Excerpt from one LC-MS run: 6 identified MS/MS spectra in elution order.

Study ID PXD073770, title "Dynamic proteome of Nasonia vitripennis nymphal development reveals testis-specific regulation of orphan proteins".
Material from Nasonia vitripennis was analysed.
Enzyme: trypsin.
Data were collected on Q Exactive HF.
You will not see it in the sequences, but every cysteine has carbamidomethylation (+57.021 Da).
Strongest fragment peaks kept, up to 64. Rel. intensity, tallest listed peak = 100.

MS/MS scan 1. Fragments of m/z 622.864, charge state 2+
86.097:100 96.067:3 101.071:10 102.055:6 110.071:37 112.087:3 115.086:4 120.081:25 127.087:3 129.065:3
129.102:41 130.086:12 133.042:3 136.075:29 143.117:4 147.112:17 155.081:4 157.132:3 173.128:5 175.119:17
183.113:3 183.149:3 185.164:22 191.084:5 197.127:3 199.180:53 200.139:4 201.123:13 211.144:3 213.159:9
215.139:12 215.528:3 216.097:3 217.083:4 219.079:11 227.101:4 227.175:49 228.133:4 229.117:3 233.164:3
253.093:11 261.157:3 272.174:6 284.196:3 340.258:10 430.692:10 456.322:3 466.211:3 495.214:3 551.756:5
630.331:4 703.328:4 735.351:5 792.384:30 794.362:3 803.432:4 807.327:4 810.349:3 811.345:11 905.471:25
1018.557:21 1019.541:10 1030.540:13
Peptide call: LIILGNTGSQTK [fairly confident, 90%]
Theoretical neutral mass: 1243.7136 Da
Bonds covered: 5 of 11
Source protein: Uncharacterized protein (100679965, A0A7M7GF97)
Location: 177-188
Organism: Nasonia vitripennis
Residues the ladder does not order: N6-T11
Ion assignments:
mz,ion
147.11,y_1+
735.35,y_7+
792.38,y_8+
905.47,y_9+
1018.56,y_10+
227.18,b_2+
340.26,b_3+
129.10,y_1-H2O+
130.09,y_1-NH3+
199.18,a_2+
216.10,internal NT
284.20,internal ILG
86.10,imm. L/I
101.07,imm. Q

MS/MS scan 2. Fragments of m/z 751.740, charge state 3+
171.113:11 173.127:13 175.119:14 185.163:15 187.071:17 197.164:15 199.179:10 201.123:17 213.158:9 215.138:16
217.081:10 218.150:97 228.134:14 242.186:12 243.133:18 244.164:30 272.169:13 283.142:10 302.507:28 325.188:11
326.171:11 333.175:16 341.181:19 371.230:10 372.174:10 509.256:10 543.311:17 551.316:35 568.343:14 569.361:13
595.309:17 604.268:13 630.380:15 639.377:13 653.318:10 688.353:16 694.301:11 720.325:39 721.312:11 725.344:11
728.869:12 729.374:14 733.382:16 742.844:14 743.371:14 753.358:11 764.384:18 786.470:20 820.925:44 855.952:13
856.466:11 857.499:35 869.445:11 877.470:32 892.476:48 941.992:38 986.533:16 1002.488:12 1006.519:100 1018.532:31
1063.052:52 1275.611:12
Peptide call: KIEEILAVTNREEANPLDAK [confident, 99%]
Theoretical neutral mass: 2252.2012 Da
Bonds covered: 10 of 19
Residues the ladder does not order: V8-N15, P16-L17, A19-K20
Ion assignments:
mz,ion
218.15,y_2+
333.18,y_3+
543.31,y_5+
728.87,y_13++
764.38,y_14++
820.93,y_15++
877.47,y_16++
941.99,y_17++
1006.52,y_18++
1063.05,y_19++
242.19,b_2+
371.23,b_3+
855.95,b_15++
1018.53,b_18++
201.12,y_2-NH3+
171.11,internal AV
187.07,internal DA
215.14,internal IE-CO
243.13,internal IE
325.19,internal NPL
326.17,internal PLD
372.17,internal IEE
729.37,y_13++ M+1

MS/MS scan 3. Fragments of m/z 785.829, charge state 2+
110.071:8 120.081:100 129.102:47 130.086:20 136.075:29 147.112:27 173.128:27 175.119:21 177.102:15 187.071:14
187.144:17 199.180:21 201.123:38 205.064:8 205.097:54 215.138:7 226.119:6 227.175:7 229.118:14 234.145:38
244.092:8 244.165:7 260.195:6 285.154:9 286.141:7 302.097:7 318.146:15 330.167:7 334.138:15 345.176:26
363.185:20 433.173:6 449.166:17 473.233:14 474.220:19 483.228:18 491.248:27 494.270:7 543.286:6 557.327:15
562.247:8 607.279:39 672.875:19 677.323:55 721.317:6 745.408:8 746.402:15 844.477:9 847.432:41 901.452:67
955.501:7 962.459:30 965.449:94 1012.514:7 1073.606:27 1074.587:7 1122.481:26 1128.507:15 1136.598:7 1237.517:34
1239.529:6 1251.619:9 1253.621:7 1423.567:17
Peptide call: FGEDCDGLWQESK [confident, 99%]
Theoretical neutral mass: 1569.6406 Da
Bonds covered: 11 of 12
Source protein: Strictosidine synthase conserved region domain-containing protein (100118395, A0A7M7G615)
Location: 101-113
Organism: Nasonia vitripennis
Residues the ladder does not order: G7-L8
Ion assignments:
mz,ion
147.11,y_1+
234.15,y_2+
363.19,y_3+
491.25,y_4+
677.32,y_5+
847.43,y_7+
962.46,y_8+
1122.48,y_9+
1237.52,y_10+
1423.57,y_12+
205.10,b_2+
334.14,b_3+
449.17,b_4+
129.10,y_1-H2O+
130.09,y_1-NH3+
345.18,y_3-H2O+
473.23,y_4-H2O+
474.22,y_4-NH3+
177.10,a_2+
187.07,internal GE
286.14,internal DGL
302.10,internal GED
120.08,imm. F

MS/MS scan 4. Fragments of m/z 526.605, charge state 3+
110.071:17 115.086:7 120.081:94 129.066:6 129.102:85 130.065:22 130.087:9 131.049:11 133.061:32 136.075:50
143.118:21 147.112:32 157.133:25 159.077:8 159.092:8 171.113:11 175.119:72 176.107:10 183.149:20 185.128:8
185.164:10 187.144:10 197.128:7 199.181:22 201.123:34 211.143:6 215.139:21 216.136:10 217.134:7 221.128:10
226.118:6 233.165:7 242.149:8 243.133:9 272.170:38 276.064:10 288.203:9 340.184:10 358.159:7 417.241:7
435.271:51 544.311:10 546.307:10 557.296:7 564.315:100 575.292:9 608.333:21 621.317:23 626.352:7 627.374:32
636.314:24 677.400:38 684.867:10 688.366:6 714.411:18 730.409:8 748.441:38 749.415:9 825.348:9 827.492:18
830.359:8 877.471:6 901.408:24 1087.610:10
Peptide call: DCSKPLEAIEFLR [confident, 99%]
Theoretical neutral mass: 1576.7919 Da
Bonds covered: 9 of 12
Source protein: Carboxylic ester hydrolase (100120396, A0A7M7Q1B4)
Location: 271-283
Organism: Nasonia vitripennis
Residues the ladder does not order: D1-C2, S3-K4, P5-L6
Ion assignments:
mz,ion
175.12,y_1+
288.20,y_2+
435.27,y_3+
564.32,y_4+
677.40,y_5+
748.44,y_6+
877.47,y_7+
1087.61,y_9+
544.31,y_9++
276.06,b_2+
830.36,b_7+
901.41,b_8+
546.31,y_4-H2O+
340.18,internal PLE
120.08,imm. F

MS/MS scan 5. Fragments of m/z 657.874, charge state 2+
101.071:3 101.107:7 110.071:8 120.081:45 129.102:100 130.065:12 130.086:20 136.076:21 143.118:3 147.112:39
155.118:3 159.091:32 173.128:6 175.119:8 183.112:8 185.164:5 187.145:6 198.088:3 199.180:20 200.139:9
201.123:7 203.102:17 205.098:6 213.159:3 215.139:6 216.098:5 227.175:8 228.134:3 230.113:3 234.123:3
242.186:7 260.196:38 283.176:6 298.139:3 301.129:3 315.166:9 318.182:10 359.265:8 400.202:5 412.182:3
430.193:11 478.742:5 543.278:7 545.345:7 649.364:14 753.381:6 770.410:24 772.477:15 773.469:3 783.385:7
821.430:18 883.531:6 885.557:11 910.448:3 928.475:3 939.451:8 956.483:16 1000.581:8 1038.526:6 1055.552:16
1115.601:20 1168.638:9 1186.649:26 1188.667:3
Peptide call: KADDIINWVLK [confident, 99%]
Theoretical neutral mass: 1313.7343 Da
Bonds covered: 9 of 10
Source protein: Protein disulfide-isomerase (100121753, A0A7M7G6G1)
Location: 120-130
Organism: Nasonia vitripennis
Residues the ladder does not order: I6-N7
Ion assignments:
mz,ion
147.11,y_1+
260.20,y_2+
359.27,y_3+
545.35,y_4+
772.48,y_6+
885.56,y_7+
1000.58,y_8+
1115.60,y_9+
1186.65,y_10+
200.14,b_2+
315.17,b_3+
430.19,b_4+
543.28,b_5+
770.41,b_7+
956.48,b_8+
478.74,b_8++
1055.55,b_9+
1168.64,b_10+
129.10,y_1-H2O+
130.09,y_1-NH3+
242.19,y_2-H2O+
183.11,b_2-NH3+
298.14,b_3-NH3+
412.18,b_4-H2O+
753.38,b_7-NH3+
939.45,b_8-NH3+
1038.53,b_9-NH3+
101.11,a_1+
649.36,prec-NH3++
185.16,internal VL-CO
199.18,internal II-CO
213.16,internal VL
227.18,internal II
228.13,internal IN
301.13,internal NW
159.09,imm. W

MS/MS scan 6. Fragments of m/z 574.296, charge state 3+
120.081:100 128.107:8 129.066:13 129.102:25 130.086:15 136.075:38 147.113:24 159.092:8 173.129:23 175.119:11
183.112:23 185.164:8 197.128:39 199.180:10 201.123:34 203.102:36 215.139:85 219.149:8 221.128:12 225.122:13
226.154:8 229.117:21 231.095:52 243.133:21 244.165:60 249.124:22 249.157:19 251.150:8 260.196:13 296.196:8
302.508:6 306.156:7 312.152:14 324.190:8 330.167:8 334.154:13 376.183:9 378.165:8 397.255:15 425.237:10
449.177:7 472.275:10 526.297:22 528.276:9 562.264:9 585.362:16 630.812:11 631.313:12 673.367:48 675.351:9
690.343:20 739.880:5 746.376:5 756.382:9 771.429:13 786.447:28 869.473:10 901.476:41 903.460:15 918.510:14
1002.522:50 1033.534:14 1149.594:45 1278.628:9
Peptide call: EIVTEFTDLFEHLK [confident, 99%]
Theoretical neutral mass: 1719.8720 Da
Bonds covered: 12 of 13
Source protein: Apolipophorins (100120378, A0A7M7G5E8)
Location: 2474-2487
Organism: Nasonia vitripennis
Residues the ladder does not order: E1-I2
Ion assignments:
mz,ion
147.11,y_1+
260.20,y_2+
397.26,y_3+
526.30,y_4+
673.37,y_5+
786.45,y_6+
901.48,y_7+
1002.52,y_8+
1149.59,y_9+
1278.63,y_10+
690.34,y_11++
739.88,y_12++
243.13,b_2+
129.10,y_1-H2O+
130.09,y_1-NH3+
630.81,y_10-H2O++
631.31,y_10-NH3++
225.12,b_2-H2O+
324.19,b_3-H2O+
425.24,b_4-H2O+
215.14,a_2+
173.13,internal VT-CO
183.11,internal VT-H2O
201.12,internal VT
203.10,internal TE-CO
221.13,internal FT-CO
229.12,internal DL
231.10,internal TE
249.12,internal FT
251.15,internal HL
312.15,internal VTE-H2O
330.17,internal VTE
376.18,internal DLF
378.17,internal TEF
120.08,imm. F